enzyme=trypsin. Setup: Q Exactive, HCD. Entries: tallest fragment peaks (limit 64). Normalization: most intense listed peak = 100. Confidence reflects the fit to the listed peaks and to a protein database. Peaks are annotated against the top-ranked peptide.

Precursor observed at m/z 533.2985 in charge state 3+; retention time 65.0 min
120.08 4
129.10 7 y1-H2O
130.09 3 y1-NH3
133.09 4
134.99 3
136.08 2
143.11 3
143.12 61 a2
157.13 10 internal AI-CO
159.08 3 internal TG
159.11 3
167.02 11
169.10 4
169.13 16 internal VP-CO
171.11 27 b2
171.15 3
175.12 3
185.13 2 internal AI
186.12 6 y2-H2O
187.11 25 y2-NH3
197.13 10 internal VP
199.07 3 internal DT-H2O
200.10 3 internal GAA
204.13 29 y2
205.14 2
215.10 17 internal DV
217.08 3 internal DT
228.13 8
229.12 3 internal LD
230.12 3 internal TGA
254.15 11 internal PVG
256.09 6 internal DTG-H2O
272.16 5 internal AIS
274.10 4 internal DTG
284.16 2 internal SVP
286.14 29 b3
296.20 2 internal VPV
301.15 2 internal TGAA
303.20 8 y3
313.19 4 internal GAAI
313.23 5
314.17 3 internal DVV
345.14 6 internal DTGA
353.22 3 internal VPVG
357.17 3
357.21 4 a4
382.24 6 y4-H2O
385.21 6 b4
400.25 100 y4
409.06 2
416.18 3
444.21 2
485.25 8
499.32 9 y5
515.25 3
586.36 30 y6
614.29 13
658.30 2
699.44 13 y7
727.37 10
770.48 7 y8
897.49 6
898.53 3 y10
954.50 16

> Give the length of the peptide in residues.
Peptide length = 17 residues.

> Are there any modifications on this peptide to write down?
No reportable modification.

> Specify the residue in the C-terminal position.
Lysine, symbol K.

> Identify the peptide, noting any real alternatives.
1) GLDVVDTGAAISVPVGK | 99%